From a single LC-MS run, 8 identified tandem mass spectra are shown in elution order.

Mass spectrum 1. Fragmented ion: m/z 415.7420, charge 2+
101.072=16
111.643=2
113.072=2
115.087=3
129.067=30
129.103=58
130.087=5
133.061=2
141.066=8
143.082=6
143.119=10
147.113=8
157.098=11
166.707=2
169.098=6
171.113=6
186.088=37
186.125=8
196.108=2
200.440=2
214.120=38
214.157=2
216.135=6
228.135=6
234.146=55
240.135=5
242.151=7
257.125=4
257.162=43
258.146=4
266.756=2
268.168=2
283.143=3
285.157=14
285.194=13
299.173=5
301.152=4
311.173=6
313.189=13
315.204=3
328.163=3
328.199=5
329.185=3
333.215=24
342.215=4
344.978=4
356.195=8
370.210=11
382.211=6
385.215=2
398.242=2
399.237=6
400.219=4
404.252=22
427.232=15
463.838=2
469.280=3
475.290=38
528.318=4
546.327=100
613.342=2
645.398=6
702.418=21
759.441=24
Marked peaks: {"y1 +K": 147.113, "y2 +S": 234.146, "y3 +V": 333.215, "y4 +A": 404.252, "y5 +A": 475.290, "y6 +A": 546.327, "y7 +V": 645.398, "y8 +G": 702.418, "y9 +G": 759.441, "b2 +AG": 129.067, "b3 +G": 186.088, "b4 +V": 285.157, "b5 +A": 356.195, "b6 +A": 427.232, "y1-H2O": 129.103, "y1-NH3": 130.087, "y2-H2O": 216.135, "y3-H2O": 315.204, "y6-H2O": 528.318, "a2": 101.072, "a4": 257.162, "a5": 328.199, "a6": 399.237, "int(AA-CO)": 115.087, "int(AA)": 143.082, "int(VA-CO)": 143.119, "int(GV)": 157.098, "int(VA)": 171.113, "int(GGV)": 214.120, "int(GVA)": 228.135, "int(AVS-H2O)": 240.135, "int(VAA)": 242.151, "int(AVS)": 258.146, "int(GVAA)": 299.173, "int(VAAA)": 313.189, "int(AAVS)": 329.185}
Best candidate: AGGVAAAVSK
Est. probability: 99%
Modifications: none; Theoretical neutral mass: 829.4658 Da; Precursor neutral mass: 829.469 Da

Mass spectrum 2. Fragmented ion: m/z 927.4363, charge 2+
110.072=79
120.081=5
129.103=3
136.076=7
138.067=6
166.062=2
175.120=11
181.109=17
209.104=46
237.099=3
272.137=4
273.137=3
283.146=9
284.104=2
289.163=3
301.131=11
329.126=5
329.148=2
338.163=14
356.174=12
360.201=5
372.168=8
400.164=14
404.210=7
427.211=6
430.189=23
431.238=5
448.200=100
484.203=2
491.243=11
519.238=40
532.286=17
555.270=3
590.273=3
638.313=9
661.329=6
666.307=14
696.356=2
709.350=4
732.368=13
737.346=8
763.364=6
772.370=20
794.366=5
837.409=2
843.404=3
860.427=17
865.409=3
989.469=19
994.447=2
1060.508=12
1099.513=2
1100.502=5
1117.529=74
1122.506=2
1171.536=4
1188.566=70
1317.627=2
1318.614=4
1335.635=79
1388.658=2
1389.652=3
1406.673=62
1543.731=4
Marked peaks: {"y1 +R": 175.120, "y2 +N": 289.163, "y3 +A": 360.201, "y4 +A": 431.238, "y5 +T": 532.286, "y6 +E": 661.329, "y7 +A": 732.368, "y8 +Q": 860.427, "y9 +E": 989.469, "y10 +A": 1060.508, "y11 +G": 1117.529, "y12 +A": 1188.566, "y13 +F": 1335.635, "y14 +A": 1406.673, "y15 +H": 1543.731, "y15++": 772.370, "b3 +FYH": 448.200, "b4 +A": 519.238, "b5 +F": 666.307, "b6 +A": 737.346, "b7 +G": 794.366, "b8 +A": 865.409, "b9 +E": 994.447, "b10 +Q": 1122.506, "y2-NH3": 272.137, "y8-NH3": 843.404, "y11-H2O": 1099.513, "y11-NH3": 1100.502, "y12-NH3": 1171.536, "y13-H2O": 1317.627, "y13-NH3": 1318.614, "y14-H2O": 1388.658, "y14-NH3": 1389.652, "y15-H2O++": 763.364, "b3-H2O": 430.189, "a2": 283.146, "a4": 491.243, "a5": 638.313, "a6": 709.350, "a8": 837.409, "int(HA-CO)": 181.109, "int(HA)": 209.104, "int(YH-CO)": 273.137, "int(YH)": 301.131, "int(AEQ)": 329.148, "int(HAF)": 356.174, "int(YHA)": 372.168, "int(HAFA)": 427.211, "imm(H)": 110.072, "imm(F)": 120.081, "imm(Y)": 136.076}
Best candidate: FYHAFAGAEQAETAANR
Est. probability: 99%
Modifications: none; Theoretical neutral mass: 1852.8493 Da; Precursor neutral mass: 1852.858 Da

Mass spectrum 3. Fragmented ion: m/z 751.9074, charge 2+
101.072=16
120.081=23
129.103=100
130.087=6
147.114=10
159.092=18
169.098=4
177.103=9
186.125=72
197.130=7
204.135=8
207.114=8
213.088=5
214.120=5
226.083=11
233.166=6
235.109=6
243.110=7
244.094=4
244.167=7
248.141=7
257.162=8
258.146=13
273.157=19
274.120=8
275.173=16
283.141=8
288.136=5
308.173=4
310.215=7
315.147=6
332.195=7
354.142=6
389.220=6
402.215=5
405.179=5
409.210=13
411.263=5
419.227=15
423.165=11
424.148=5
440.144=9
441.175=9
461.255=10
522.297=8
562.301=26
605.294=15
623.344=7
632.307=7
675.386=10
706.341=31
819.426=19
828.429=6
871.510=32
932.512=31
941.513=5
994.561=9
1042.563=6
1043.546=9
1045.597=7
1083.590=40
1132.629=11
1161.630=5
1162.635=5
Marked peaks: {"y1 +K": 147.114, "y2 +Q": 275.173, "y3 +W": 461.255, "y4 +T": 562.301, "y5 +I": 675.386, "y7 +PV": 871.510, "y9 +PD": 1083.590, "b2 +FS": 235.109, "b6": 632.307, "b8 +PV": 828.429, "b9 +I": 941.513, "b10 +T": 1042.563, "y1-H2O": 129.103, "y1-NH3": 130.087, "y2-H2O": 257.162, "y2-NH3": 258.146, "b3-H2O": 274.120, "b4-H2O": 402.215, "a2": 207.114, "int(SGK)": 273.157, "int(PVI)": 310.215, "int(PDPV)": 409.210, "int(PVIT)": 411.263, "int(PDPVI)": 522.297, "int(PDPVIT)": 623.344, "imm(Q)": 101.072, "imm(F)": 120.081, "imm(W)": 159.092}
Best candidate: FSGKPDPVITWQK
Est. probability: 99%
Modifications: none; Theoretical neutral mass: 1501.7929 Da; Source protein: Titin (TTN, Q8WZ42); Protein positions: 31978-31990; Precursor neutral mass: 1501.800 Da

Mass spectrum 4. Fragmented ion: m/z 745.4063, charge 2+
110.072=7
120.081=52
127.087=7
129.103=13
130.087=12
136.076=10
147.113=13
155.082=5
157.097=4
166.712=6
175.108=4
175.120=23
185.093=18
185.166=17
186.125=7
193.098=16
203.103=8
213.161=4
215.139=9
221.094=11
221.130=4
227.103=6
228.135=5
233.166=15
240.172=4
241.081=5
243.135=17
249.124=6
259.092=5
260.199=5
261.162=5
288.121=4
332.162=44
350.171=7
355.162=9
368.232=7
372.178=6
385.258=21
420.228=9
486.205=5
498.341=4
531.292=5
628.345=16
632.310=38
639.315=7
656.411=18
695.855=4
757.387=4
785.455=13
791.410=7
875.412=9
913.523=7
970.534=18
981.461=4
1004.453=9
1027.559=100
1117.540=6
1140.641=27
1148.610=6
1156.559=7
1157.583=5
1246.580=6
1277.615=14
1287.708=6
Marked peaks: {"y1 +R": 175.120, "y3 +PL": 385.258, "y4 +L": 498.341, "y6 +SA": 656.411, "y7 +E": 785.455, "y9 +GQ": 970.534, "y10 +G": 1027.559, "y11 +I": 1140.641, "y12 +F": 1287.708, "b2 +TT": 203.103, "b3 +F": 350.171, "y3-NH3": 368.232, "b2-H2O": 185.093, "b3-H2O": 332.162, "a2": 175.108, "int(TF-CO)": 221.130, "int(IGG)": 228.135, "int(FI-CO)": 233.166, "int(TF)": 249.124, "int(FI)": 261.162, "int(ESA)": 288.121, "imm(F)": 120.081}
Best candidate: TTFIGGQESALPLR
Est. probability: 99%
Modifications: none; Theoretical neutral mass: 1488.7936 Da; Source protein: 2-oxoglutarate dehydrogenase complex component E1 (OGDH, Q02218); Protein positions: 191-204; Precursor neutral mass: 1488.798 Da

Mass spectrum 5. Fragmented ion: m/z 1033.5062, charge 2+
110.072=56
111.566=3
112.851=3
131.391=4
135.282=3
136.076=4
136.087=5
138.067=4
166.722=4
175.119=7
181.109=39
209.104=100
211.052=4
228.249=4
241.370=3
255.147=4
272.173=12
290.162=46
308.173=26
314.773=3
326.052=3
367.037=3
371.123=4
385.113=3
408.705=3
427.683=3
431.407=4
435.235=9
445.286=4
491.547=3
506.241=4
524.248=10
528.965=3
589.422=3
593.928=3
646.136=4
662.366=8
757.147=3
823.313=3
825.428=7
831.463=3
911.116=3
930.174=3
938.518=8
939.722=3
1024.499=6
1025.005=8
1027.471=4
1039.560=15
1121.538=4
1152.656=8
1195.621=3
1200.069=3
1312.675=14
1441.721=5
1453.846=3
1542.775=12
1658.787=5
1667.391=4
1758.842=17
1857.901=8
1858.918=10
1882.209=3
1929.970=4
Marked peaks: {"y1 +R": 175.119, "y2 +P": 272.173, "y3 +Y": 435.235, "y5 +NI": 662.366, "y6 +Y": 825.428, "y7 +L": 938.518, "y8 +T": 1039.560, "y9 +L": 1152.656, "y10 +C[+57.0215]": 1312.675, "y11 +E": 1441.721, "y12 +T": 1542.775, "y14 +TD": 1758.842, "y15 +V": 1857.901, "b2 +HA": 209.104, "b3 +V": 308.173, "b5 +TD": 524.248, "y2-NH3": 255.147, "b3-H2O": 290.162, "b5-H2O": 506.241, "a2": 181.109, "precursor-H2O++": 1024.499, "precursor-NH3++": 1025.005, "imm(H)": 110.072, "imm(Y)": 136.076, "y15 13C": 1858.918}
Best candidate: HAVTDTEC[+57.0215]LTLYNIYPR
Est. probability: 99%
Modifications: carbamidomethylation on C8; Theoretical neutral mass: 2064.9939 Da; Source protein: Laminin subunit alpha-2 (LAMA2, P24043); Protein positions: 169-185; Precursor neutral mass: 2064.998 Da

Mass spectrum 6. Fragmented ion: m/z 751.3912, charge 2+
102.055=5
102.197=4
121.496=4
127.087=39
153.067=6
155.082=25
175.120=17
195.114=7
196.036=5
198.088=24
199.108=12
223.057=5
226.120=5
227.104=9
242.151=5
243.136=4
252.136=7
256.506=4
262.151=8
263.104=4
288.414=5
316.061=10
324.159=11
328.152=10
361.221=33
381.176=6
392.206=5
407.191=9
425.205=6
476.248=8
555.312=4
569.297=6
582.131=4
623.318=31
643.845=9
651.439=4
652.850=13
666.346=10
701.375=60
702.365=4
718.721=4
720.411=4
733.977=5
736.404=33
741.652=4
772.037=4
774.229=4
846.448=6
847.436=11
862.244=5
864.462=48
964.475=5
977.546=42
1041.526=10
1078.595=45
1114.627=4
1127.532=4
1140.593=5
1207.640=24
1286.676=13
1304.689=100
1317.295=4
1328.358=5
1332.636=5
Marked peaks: {"y1 +R": 175.120, "y2 +S": 262.151, "y3 +V": 361.221, "y4 +D": 476.248, "y5 +F": 623.318, "y6 +I": 736.404, "y7 +Q": 864.462, "y8 +L": 977.546, "y9 +T": 1078.595, "y10 +E": 1207.640, "y11 +P": 1304.689, "y11++": 652.850, "y12++ +P": 701.375, "b2 +[+43.0058]-GP": 198.088, "y7-H2O": 846.448, "y7-NH3": 847.436, "y11-H2O": 1286.676, "y11-H2O++": 643.845, "int(PP)": 195.114, "int(PE-CO)": 199.108, "int(PE)": 227.104, "int(LQ)": 242.151, "int(FD)": 263.104, "int(PPE)": 324.159, "int(PET)": 328.152, "int(PPET)": 425.205, "int(PETLQ)": 569.297, "int(PPETLQ)": 666.346, "imm(E)": 102.055}
Best candidate: [+43.0058]-GPPETLQIFDVSR
Est. probability: 99%
Modifications: carbamylation on the N-terminus; Theoretical neutral mass: 1500.7573 Da; Source protein: Titin (TTN, Q8WZ42); Protein positions: 30860-30872; Precursor neutral mass: 1500.768 Da

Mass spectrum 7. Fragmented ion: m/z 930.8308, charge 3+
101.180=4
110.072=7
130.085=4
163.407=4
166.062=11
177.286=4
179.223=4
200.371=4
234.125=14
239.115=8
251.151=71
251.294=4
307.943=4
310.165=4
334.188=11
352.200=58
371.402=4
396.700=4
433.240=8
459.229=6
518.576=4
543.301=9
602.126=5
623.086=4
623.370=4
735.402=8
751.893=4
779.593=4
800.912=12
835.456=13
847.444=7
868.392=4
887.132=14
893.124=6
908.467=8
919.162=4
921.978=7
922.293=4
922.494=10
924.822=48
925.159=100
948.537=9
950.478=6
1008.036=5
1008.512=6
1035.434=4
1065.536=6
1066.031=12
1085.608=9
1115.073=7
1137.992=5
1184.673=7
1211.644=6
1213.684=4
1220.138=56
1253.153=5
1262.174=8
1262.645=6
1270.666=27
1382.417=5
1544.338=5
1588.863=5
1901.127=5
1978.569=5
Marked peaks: {"y4": 433.240, "y8": 835.456, "y9 +L": 948.537, "y10 +H": 1085.608, "y10++": 543.301, "y11 +V": 1184.673, "y14++ +GDI": 735.402, "y19++": 1008.036, "y20++ +D": 1065.536, "y21++ +V": 1115.073, "y23++ +PL": 1220.138, "y24++ +T": 1270.666, "y24+++": 847.444, "b2 +IH": 251.151, "b3 +T": 352.200, "b17++": 921.978, "y1-NH3": 130.085, "y23-NH3++": 1211.644, "b3-H2O": 334.188, "precursor-H2O+++": 924.822, "precursor-NH3+++": 925.159, "int(HT)": 239.115, "imm(H)": 110.072, "y20++ 13C": 1066.031}
Best candidate: IHTPLVDTVSEEGDIVHLTTSITNAK
Est. probability: 90%
Modifications: none; Theoretical neutral mass: 2789.4447 Da; Source protein: Titin (TTN, Q8WZ42); Protein positions: 4291-4316; Precursor neutral mass: 2789.471 Da

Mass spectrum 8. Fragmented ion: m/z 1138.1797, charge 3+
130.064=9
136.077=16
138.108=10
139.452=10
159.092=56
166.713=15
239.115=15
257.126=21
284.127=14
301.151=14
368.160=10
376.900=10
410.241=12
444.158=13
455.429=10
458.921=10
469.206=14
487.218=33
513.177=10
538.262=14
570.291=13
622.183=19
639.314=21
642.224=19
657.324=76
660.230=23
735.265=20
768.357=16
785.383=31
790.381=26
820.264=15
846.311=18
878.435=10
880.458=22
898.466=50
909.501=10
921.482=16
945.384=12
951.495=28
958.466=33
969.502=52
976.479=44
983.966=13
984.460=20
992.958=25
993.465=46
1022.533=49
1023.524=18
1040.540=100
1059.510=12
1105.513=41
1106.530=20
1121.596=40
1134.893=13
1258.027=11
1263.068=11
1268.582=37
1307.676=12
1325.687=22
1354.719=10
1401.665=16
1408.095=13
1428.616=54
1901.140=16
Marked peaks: {"y2 +HT": 257.126, "y4 +TE": 487.218, "y6 +GL": 657.324, "y7 +Q": 785.383, "y8 +L": 898.466, "y9 +A": 969.502, "y10 +A": 1040.540, "y12 +WV": 1325.687, "y18++": 992.958, "b7": 570.291, "b9 +GY": 790.381, "b11 +SV": 976.479, "b12 +E": 1105.513, "b13 +Y": 1268.582, "b14 +C[+57.0215]": 1428.616, "y2-H2O": 239.115, "y3-H2O": 368.160, "y4-H2O": 469.206, "y6-H2O": 639.314, "y7-NH3": 768.357, "y8-H2O": 880.458, "y9-H2O": 951.495, "y10-H2O": 1022.533, "y10-NH3": 1023.524, "y11-H2O": 1121.596, "y12-H2O": 1307.676, "y18-H2O++": 983.966, "y18-NH3++": 984.460, "b11-H2O": 958.466, "int(PEG)": 284.127, "int(C[+57.0215]PEG)": 444.158, "int(PEGC[+57.0215]SE)": 660.230, "imm(Y)": 136.077, "imm(W)": 159.092, "y18++ 13C": 993.465}
Best candidate: VGAGGLDGYSVEYC[+57.0215]PEGC[+57.0215]SEWVAALQGLTEHT
Est. probability: 90%
Modifications: carbamidomethylation on C14 and carbamidomethylation on C18; Theoretical neutral mass: 3411.5024 Da; Source protein: Myosin-binding protein C, cardiac-type (MYBPC3, Q14896); Protein positions: 896-927; Precursor neutral mass: 3411.517 Da

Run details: The sample was taken from Homo sapiens. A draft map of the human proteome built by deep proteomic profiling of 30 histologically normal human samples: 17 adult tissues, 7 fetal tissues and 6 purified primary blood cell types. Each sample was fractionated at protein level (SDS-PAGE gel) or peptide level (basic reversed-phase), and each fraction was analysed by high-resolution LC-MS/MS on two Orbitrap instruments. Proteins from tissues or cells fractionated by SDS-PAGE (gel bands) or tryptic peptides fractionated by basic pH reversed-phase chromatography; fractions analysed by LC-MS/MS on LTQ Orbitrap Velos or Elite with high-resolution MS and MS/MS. These are HCD spectra.